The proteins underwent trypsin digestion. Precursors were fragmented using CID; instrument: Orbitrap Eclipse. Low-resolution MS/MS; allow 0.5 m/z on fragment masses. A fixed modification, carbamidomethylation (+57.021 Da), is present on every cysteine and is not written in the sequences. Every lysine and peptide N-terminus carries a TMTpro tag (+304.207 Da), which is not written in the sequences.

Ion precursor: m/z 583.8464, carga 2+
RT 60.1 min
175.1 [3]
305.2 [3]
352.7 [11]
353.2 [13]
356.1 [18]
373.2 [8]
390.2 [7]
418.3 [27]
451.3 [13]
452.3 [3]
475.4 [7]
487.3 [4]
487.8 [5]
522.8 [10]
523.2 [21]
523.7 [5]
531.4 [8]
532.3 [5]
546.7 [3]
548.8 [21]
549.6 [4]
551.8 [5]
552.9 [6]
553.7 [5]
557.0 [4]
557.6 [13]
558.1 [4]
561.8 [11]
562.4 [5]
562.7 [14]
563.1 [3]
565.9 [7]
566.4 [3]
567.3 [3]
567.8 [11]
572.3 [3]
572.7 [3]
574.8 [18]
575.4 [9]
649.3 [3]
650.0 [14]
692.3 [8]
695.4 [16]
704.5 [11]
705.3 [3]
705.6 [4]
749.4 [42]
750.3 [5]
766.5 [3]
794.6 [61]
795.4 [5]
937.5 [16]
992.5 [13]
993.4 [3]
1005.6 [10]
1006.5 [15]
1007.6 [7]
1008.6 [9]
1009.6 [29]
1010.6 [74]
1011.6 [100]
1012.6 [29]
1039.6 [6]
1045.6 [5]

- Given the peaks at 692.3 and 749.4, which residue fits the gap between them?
  That is a gap of 57.1, so it matches glycine (G) (residue mass 57.0).

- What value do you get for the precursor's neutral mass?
  Applying (m/z − 1.00728) × 2 yields 1165.678 Da.

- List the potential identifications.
  LGGYVPTR [almost certain, 99%]

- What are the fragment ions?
    175.1 y1
  373.2 y3
  692.3 y6
  749.4 y7
  418.3 b1
  475.4 b2
  532.3 b3
  695.4 b4
  794.6 b5
  992.5 b7
  356.1 y3-NH3
  390.2 a1
  766.5 a5
  574.8 precursor-H2O²⁺
  750.3 y7 isotope
  795.4 b5 isotope
  993.4 b7 isotope